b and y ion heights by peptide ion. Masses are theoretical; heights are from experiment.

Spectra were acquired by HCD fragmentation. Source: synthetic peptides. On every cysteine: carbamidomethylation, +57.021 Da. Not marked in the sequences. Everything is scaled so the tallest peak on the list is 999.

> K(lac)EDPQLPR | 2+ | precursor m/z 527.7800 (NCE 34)
175.119	93 [y1],
272.172	212 [y2],
305.687	26 [y5²⁺],
330.166	102 [b2],
335.656	20 [b5²⁺],
385.256	70 [y3],
392.198	7 [b6²⁺],
445.193	183 [b3],
513.314	31 [y4],
542.246	4 [b4],
610.367	999 [y5],
670.304	40 [b5],
725.394	246 [y6],
783.388	27 [b6],
854.437	135 [y7]

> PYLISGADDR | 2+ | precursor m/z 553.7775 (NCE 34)
175.119	664 [y1],
261.123	477 [b2],
267.119	326 [y5²⁺],
290.146	256 [y2],
374.207	999 [b3],
533.231	93 [y5],
620.263	459 [y6],
733.348	347 [y7],
846.432	389 [y8],
1009.495	158 [y9]

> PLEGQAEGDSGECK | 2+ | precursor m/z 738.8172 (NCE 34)
147.113	194 [y1],
211.144	939 [b2],
307.143	718 [y2],
340.187	471 [b3],
397.208	167 [b4],
436.186	71 [y3],
493.208	245 [y4],
525.267	201 [b5],
580.240	795 [y5],
596.304	125 [b6],
695.266	125 [y6],
725.346	65 [b7],
752.288	778 [y7],
881.331	464 [y8],
897.395	116 [b9],
952.368	944 [y9],
1041.448	37 [b11],
1080.426	112 [y10],
1137.448	927 [y11],
1170.491	81 [b12],
1266.490	999 [y12],
1379.574	342 [y13]

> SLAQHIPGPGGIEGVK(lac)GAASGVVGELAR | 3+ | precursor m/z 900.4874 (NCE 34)
175.119	190 [y1],
201.123	78 [b2],
246.156	46 [y2],
272.160	15 [b3],
359.240	80 [y3],
372.224	15 [y7²⁺],
400.219	56 [b4],
402.722	28 [b8²⁺],
508.270	104 [b11²⁺],
537.278	213 [b5],
545.304	197 [y5],
564.812	23 [b12²⁺],
644.373	233 [y6],
650.362	469 [b6],
657.844	47 [b14²⁺],
743.441	69 [y7],
800.462	342 [y8],
804.436	59 [b8],
835.947	24 [b17²⁺],
887.495	461 [y9],
958.510	446 [b10],
958.532	446 [y10],
1015.532	108 [b11],
1025.550	54 [y22²⁺],
1029.569	205 [y11],
1086.590	999 [y12],
1128.616	70 [b12],
1257.659	77 [b13],
1286.706	435 [y13],
1314.680	64 [b14],
1385.775	64 [y14],
1413.749	148 [b15],
1442.796	94 [y15],
1571.839	49 [y16],
1613.865	25 [b16]